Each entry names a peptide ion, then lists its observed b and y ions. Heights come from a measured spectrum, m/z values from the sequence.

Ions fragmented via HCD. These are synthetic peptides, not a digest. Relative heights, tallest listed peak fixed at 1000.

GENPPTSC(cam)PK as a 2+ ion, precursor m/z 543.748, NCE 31
187.071; 290 b(2)+
244.166; 60 y(2)+
301.114; 160 b(3)+
345.168; 180 y(6)++
393.694; 1000 y(7)++
398.167; 10 b(4)+
404.196; 50 y(3)+
450.716; 100 y(8)++
491.228; 60 y(4)+
592.276; 70 y(5)+
689.329; 650 y(6)+
786.381; 760 y(7)+
900.424; 90 y(8)+

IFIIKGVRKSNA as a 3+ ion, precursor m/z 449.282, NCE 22
261.160; 290 b(2)+
430.259; 97 y(8)++
486.801; 226 y(9)++
543.343; 1000 y(10)++
616.877; 484 y(11)++

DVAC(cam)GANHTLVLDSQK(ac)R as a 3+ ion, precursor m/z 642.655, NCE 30
175.119; 80 y(1)+
215.103; 490 b(2)+
286.140; 270 b(3)+
345.224; 40 y(2)+
394.717; 30 y(6)++
463.693; 50 b(9)++
473.283; 50 y(3)+
520.235; 30 b(10)++
560.315; 360 y(4)+
619.846; 60 y(10)++
675.342; 500 y(5)+
676.868; 50 y(11)++
712.386; 20 y(12)++
740.897; 360 y(13)++
788.426; 460 y(6)+
820.912; 480 y(14)++
856.431; 1000 y(15)++
887.495; 270 y(7)+
926.378; 40 b(9)+
1000.579; 150 y(8)+
1039.463; 120 b(10)+
1101.626; 130 y(9)+
1138.531; 120 b(11)+
1238.685; 30 y(10)+

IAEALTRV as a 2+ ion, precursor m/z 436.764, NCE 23
185.128; 610 b(2)+
244.663; 30 y(4)++
274.187; 50 y(2)+
314.171; 140 b(3)+
344.703; 30 y(6)++
375.235; 130 y(3)+
378.224; 50 b(7)++
380.222; 110 y(7)++
385.208; 100 b(4)+
488.319; 210 y(4)+
498.292; 30 b(5)+
559.356; 390 y(5)+
688.399; 1000 y(6)+
759.436; 610 y(7)+

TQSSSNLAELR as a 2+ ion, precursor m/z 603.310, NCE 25
175.119; 30 y(1)+
230.114; 460 b(2)+
288.203; 60 y(2)+
317.146; 70 b(3)+
417.246; 50 y(3)+
488.283; 120 y(4)+
552.786; 30 y(10)++
601.367; 40 y(5)+
715.410; 60 y(6)+
718.337; 10 b(7)+
802.442; 100 y(7)+
889.474; 180 y(8)+
976.506; 1000 y(9)+

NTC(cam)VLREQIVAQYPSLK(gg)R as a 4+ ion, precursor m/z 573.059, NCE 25
175.119; 30 y(1)+
216.098; 100 b(2)+
357.716; 600 y(5)++
376.129; 20 b(3)+
417.257; 40 y(2)+
439.248; 90 y(6)++
475.197; 20 b(4)+
501.245; 100 b(8)++
503.277; 20 y(7)++
530.341; 50 y(3)+
538.796; 40 y(8)++
557.787; 160 b(9)++
588.330; 40 y(9)++
605.679; 20 y(14)+++
607.322; 160 b(10)++
617.373; 180 y(4)+
638.702; 30 y(15)+++
642.840; 130 b(11)++
644.872; 10 y(10)++
692.046; 70 y(16)+++
706.869; 50 b(12)++
714.426; 1000 y(5)+
725.728; 10 y(17)+++
744.382; 20 b(6)+
788.401; 30 b(13)++
877.489; 120 y(6)+
1001.483; 60 b(8)+
1005.548; 30 y(7)+
1076.585; 40 y(8)+
1114.567; 40 b(9)+
1213.636; 10 b(10)+
1284.673; 20 b(11)+